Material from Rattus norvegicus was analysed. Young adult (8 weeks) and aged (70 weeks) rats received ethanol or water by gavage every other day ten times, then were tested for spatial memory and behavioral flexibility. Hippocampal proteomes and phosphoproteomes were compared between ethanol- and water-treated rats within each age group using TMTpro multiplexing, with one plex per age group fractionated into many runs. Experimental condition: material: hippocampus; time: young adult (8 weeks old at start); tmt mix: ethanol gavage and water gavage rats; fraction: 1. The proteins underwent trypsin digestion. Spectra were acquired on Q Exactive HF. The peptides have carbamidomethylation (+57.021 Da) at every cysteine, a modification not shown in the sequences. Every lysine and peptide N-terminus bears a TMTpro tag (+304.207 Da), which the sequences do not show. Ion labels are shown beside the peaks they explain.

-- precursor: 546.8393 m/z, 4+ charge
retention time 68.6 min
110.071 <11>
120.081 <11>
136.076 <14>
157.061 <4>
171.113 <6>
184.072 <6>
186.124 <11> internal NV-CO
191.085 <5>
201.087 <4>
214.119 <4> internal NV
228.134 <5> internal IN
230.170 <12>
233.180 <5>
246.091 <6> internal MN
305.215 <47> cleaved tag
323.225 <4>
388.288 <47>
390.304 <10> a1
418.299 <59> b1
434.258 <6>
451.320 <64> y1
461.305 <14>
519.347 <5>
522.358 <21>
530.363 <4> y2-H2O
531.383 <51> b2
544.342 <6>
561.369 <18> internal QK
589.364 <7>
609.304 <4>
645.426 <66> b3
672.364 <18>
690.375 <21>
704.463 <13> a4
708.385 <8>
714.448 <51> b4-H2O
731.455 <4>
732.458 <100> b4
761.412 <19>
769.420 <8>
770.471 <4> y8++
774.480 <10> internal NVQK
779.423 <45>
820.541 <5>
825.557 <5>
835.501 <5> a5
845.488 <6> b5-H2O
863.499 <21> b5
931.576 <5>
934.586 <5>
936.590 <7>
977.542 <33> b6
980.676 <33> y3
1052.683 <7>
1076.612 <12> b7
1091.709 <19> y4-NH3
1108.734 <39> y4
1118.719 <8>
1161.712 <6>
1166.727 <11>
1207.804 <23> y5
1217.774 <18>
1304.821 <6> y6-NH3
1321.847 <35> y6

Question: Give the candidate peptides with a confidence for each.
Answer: LINSMNVQKPK
Confidence: 99%

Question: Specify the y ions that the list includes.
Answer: y1, y3, y4, y5, y6 and y8.

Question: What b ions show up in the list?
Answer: b1, b2, b3, b4, b5, b6 and b7.

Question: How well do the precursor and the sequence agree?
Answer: The calculated m/z equals 546.8393; accordingly, the error equals 0.0 ppm.

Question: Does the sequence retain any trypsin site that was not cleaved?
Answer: No.